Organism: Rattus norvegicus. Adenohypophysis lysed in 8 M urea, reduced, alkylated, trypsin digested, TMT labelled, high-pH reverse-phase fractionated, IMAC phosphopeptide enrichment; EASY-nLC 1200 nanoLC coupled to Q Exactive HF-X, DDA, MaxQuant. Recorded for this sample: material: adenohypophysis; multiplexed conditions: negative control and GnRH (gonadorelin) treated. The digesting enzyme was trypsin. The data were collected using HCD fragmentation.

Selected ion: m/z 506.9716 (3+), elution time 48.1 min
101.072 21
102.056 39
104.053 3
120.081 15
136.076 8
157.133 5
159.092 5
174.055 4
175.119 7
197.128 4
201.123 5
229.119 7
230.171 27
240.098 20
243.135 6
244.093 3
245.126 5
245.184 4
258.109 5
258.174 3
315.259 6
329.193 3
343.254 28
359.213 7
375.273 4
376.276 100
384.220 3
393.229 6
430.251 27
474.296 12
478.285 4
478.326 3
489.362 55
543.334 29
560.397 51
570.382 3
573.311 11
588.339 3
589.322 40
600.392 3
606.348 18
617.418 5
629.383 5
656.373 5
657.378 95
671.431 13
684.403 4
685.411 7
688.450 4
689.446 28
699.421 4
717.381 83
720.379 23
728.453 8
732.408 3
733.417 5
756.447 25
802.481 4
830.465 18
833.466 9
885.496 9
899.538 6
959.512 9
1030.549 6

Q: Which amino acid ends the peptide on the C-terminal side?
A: It is lysine (K).

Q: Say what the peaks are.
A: y1 376.276; b4 717.381; y2 489.362; y3 560.397; b3 589.322; Imm-E 102.056; y4 689.446; b1 343.254; intact tag 230.171; Imm-Q 101.072; b5 830.465; y4-H2O 671.431; b2 474.296; b6 959.512; internal-LE 243.135; a1 315.259; b7 1030.549; y2²⁺ 245.184; internal-DQ 244.093; Imm-M 104.053

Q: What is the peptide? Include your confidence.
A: [TMT6plex]-LMDQLEALK[TMT6plex] [confident]
Probably co-isolated: [TMT6plex]-DVEFLAQLK[TMT6plex] (3+, m/z 507.64): b3 573.311; y3 617.418; b4 720.379; b5 833.466